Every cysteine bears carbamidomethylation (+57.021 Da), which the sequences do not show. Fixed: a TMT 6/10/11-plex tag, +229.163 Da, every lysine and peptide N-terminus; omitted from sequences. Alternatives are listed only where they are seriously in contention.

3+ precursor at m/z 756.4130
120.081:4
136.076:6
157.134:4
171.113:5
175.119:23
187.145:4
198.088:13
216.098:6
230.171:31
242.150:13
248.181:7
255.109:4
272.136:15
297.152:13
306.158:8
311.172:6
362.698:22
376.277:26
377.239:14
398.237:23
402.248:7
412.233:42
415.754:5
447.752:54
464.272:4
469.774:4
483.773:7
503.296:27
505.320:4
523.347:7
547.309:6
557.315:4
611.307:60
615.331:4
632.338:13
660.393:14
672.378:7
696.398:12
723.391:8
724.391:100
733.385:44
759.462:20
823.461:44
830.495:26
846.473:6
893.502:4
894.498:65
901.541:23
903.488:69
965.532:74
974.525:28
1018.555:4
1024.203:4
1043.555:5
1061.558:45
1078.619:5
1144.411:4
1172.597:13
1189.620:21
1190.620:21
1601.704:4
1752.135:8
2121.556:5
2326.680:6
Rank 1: FSM(ox)LVAAIQSAGLTETLNR (confidence 99%)
Modifications: oxidation on M3 | Theoretical neutral mass: 2266.2194 Da | Precursor error: -1.0 ppm | Explained intensity: 74% | Bonds covered: 17 of 18 | Protein match: Transforming growth factor-beta-induced protein ig-h3 (TGFBI, Q15582) | Residues: 515-533 | Neutral mass: 2266.217 Da
Assigned peaks: 724.391 b4, 965.532 b7, 903.488 y8, 894.498 b6, 611.307 b3, 1061.558 y10, 823.461 b5, 733.385 y6, 230.171 whole tag, 974.525 y9, 503.296 y4, 830.495 b6-CH4SO, 175.119 y1, 901.541 b7-CH4SO, 1190.620 y11 iso1, 1189.620 y11, 759.462 b5-CH4SO, 272.136 y2-NH3, 660.393 b4-CH4SO, 377.239 b1, 242.150 int(IQ), 1172.597 y11-NH3, 198.088 int(QS-H2O), 632.338 y5, 696.398 a4, 402.248 y3, 846.473 y7, 216.098 int(QS), 547.309 b3-CH4SO, 171.113 int(VA), 1043.555 y10-H2O, 1078.619 b8, 120.081 immonium F, 464.272 b2

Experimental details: Taxonomy: Homo sapiens. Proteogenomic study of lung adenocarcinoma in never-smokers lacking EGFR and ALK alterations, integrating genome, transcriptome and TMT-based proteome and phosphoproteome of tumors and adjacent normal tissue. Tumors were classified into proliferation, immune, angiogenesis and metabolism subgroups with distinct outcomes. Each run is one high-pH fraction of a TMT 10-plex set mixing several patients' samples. Enzyme: trypsin. The mass spectrometer used was Q Exactive, with HCD as the fragmentation method.